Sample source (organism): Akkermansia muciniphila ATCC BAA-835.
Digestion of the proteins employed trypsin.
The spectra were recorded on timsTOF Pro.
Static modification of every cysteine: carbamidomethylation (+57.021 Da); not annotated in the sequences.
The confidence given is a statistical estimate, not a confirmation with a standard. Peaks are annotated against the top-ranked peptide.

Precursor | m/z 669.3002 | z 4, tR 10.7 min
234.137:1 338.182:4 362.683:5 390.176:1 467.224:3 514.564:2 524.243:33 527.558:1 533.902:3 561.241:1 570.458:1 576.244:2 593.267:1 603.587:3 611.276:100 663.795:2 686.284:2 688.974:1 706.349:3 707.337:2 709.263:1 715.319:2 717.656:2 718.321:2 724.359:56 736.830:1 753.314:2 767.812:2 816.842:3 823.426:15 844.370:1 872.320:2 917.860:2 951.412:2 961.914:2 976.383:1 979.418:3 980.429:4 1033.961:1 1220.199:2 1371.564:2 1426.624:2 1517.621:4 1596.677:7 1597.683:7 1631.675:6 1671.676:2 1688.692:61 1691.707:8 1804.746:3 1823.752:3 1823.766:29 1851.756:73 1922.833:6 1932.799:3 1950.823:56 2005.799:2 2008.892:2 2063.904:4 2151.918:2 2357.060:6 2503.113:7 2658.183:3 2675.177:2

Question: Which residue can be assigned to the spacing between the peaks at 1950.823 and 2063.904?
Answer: Between the peaks lies a gap of 113.081, matching leucine or isoleucine (L/I), for which the residue mass is 113.084.

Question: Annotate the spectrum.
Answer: [(338.182, "y2"), (467.224, "y3"), (524.243, "y4"), (611.276, "y5"), (724.359, "y6"), (362.683, "y6^2"), (823.426, "y7"), (2503.113, "y21"), (390.176, "b4"), (715.319, "b7"), (980.429, "b9"), (1631.675, "b14"), (1688.692, "b15"), (1851.756, "b16"), (1950.823, "b17"), (2063.904, "b18"), (717.656, "b19^3"), (593.267, "y5-18"), (706.349, "y6-18"), (707.337, "y6-17"), (1671.676, "b15-17"), (917.860, "b16-17^2"), (1932.799, "b17-18"), (1823.766, "a16"), (1922.833, "a17")]

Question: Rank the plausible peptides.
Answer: GNFASTHQHPHEQCGYVISGEYR (99%)